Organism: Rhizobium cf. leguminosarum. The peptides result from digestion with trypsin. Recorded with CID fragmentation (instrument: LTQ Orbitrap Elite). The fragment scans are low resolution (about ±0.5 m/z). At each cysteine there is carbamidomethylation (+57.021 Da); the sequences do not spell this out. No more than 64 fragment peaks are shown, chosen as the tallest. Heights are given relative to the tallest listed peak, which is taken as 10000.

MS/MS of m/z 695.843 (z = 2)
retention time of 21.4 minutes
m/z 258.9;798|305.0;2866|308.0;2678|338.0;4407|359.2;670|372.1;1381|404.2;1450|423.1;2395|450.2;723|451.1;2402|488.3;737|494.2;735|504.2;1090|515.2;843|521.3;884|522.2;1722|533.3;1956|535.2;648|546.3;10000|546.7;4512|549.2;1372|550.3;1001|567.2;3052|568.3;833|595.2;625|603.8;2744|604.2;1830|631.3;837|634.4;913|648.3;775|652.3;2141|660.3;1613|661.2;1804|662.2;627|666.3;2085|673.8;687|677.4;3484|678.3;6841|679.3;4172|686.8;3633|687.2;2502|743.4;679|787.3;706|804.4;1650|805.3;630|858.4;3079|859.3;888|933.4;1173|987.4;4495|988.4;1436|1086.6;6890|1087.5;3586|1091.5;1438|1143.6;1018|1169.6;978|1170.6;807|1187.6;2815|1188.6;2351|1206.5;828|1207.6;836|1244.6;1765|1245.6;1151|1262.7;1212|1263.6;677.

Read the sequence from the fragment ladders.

A neutral mass of 1389.671 Da follows from the precursor at m/z 695.843 with charge 2+.

In the y series, reading runs from the C-terminus and begins at water plus a proton (19.018):
y ion 305.0: +286.0 = an unread stretch
y ion 404.2: +99.2 = V
y ion 533.3: +129.1 = E
y ion 648.3: +115.0 = D
y ion 804.4: +156.1 = R
y ion 933.4: +129.0 = E
y ion 1091.5: +158.1 = a mass that would fit A + S, or G + T
y ion 1206.5: +115.0 = D
Whole peptide (MH+) minus the last y ion: 184.2 = a mass that would fit A + L/I, or P + S

We read the b series from the N-terminus, starting from a proton (1.007):
b ion 743.4: +742.4 = an unread stretch
b ion 858.4: +115.0 = D
b ion 987.4: +129.0 = E
b ion 1086.6: +99.2 = V
b ion 1187.6: +101.0 = T
b ion 1244.6: +57.0 = G
Taking water and the last b ion from MH+ leaves 128.1 = K/Q

Putting the steps together: <184.2>D<158.1>ERDEVTG(K/Q). This is not a full sequence.

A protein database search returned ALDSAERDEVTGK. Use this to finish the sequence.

184.2: AL, 184.121 by calculation
158.1: SA, 158.069 by calculation
Whole peptide: calculated 1389.674 Da, measured 1389.671.

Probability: 99%
What each peak is: 305.0 y3, 359.2 a4, 372.1 b7^2, 404.2 y4, 515.2 y5-H2O, 533.3 y5, 546.3 y10^2, 603.8 y11^2, 648.3 y6, 660.3 y12^2, 686.8 precursor-H2O^2, 743.4 b7, 787.3 y7-NH3, 804.4 y7, 805.3 y7 13C, 858.4 b8, 859.3 b8 13C, 933.4 y8, 987.4 b9, 988.4 b9 13C, 1086.6 b10, 1087.5 b10 13C, 1091.5 y10, 1169.6 b11-H2O, 1170.6 b11-H2O 13C, 1187.6 b11, 1188.6 b11 13C, 1206.5 y11, 1244.6 b12, 1245.6 b12 13C